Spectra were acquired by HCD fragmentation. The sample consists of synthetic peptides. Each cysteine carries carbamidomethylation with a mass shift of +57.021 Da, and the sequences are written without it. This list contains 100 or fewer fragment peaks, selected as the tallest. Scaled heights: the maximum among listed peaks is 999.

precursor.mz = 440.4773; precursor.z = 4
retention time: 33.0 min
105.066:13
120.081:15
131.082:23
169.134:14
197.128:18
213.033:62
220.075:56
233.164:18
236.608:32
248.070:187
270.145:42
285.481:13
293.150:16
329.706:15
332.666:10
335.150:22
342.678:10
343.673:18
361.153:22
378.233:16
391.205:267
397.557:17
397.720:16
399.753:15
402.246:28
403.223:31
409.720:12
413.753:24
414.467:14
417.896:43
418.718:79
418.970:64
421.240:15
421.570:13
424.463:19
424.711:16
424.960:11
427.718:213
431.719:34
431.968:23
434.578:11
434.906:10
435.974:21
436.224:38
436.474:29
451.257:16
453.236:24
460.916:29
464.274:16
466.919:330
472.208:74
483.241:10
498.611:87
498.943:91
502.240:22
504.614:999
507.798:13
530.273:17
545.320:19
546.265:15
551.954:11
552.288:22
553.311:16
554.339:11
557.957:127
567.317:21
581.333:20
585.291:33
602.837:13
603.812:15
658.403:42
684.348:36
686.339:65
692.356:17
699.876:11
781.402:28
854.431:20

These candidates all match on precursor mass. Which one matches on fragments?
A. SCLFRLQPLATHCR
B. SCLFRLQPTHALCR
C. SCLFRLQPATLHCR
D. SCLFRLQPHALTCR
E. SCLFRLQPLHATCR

Candidate C. b and y ions matched to peaks: 15 for A, 14 for B, 19 for C, 13 for D and 13 for E.

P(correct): 99%
Matched peaks: 504.614 is y12 3+; 466.919 is y11 3+; 427.718 is y7 2+; 248.070 is b2; 557.957 is y13 3+; 418.718 is y13 4+; 472.208 is y3; 686.339 is y5; 418.970 is y13 4+ iso1; 220.075 is a2; 417.896 is y10 3+; 270.145 is internal PAT; 436.224 is parent-NH3 4+; 585.291 is y4; 236.608 is y3 2+; 436.474 is parent-NH3 4+ iso1; 453.236 is b7 2+; 361.153 is b3; 335.150 is y2; 435.974 is parent-H2O 4+; 854.431 is y7; 545.320 is internal FRLQ; 343.673 is y5 2+; 293.150 is y4 2+; 120.081 is F immonium; 285.481 is y7 3+; 699.876 is y11 2+; 332.666 is b5 2+